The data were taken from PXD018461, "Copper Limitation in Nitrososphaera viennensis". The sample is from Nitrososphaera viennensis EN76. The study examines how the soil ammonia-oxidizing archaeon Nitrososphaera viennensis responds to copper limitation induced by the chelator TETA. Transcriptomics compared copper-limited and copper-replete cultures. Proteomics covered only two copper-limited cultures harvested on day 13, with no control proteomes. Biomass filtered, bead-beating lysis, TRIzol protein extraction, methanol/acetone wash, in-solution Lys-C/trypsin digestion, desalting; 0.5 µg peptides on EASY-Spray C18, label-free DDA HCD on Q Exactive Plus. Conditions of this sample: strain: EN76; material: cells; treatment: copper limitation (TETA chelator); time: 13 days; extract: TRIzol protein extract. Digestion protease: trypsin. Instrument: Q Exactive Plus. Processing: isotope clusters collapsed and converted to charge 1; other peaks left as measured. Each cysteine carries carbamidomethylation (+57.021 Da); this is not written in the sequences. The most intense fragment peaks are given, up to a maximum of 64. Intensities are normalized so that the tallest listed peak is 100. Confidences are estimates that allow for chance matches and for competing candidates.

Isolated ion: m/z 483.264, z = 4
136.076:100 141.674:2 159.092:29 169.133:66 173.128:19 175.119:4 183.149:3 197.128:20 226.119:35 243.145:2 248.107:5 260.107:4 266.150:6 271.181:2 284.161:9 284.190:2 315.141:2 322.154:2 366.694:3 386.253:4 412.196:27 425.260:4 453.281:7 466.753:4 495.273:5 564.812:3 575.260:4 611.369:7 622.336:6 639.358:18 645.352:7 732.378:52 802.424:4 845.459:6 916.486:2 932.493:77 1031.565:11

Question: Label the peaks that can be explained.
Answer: immonium Y = 136.076, y8 = 932.493, int VP-CO = 169.133, y6 = 732.378, int PQ = 226.119, immonium W = 159.092, int PQW = 412.196, int VP = 197.128, b5 = 639.358, y9 = 1031.565, int PVS = 284.161, a5 = 611.369, b4 = 453.281, y5 = 645.352, y7 = 845.459, int PVS-H2O = 266.150, b5-NH3 = 622.336, int PQWY = 575.260, y8^2 = 466.753, y1 = 175.119, b6 = 802.424, y3 = 425.260, y10^2 = 564.812, y6^2 = 366.694, y2-NH3 = 271.181

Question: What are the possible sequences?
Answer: KVPQWYPVSISGYHIR (0.99)

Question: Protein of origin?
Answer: Methylmalonyl-CoA mutase, large subunit (mut, A0A060HUM7), residues 207 to 222.

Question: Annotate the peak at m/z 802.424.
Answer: The peak at m/z 802.424 is the ion b6, which here means the first 6 residues (KVPQWY), charge 1+.